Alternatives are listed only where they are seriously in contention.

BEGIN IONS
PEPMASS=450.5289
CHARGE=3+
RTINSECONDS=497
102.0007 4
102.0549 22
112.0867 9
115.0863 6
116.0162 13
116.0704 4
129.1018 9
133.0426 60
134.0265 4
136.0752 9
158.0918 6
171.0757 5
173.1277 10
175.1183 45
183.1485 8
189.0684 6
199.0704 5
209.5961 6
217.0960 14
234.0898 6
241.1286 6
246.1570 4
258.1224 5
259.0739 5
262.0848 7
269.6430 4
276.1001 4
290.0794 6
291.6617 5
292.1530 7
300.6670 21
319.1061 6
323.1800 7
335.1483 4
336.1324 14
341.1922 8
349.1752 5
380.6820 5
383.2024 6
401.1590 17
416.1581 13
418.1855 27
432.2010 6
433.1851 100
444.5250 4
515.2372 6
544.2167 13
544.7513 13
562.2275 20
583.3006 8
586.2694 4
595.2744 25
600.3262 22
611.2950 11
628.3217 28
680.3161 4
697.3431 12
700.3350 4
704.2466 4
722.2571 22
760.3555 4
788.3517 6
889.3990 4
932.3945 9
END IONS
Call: unidentified

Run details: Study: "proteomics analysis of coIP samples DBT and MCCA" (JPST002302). The sample was taken from Mus musculus. The sample: genotype: wild type; treatment: anti-MCCA antibody pull-down. Proteins were subjected to digestion with trypsin. Spectra were acquired by HCD fragmentation; the instrument was Q Exactive.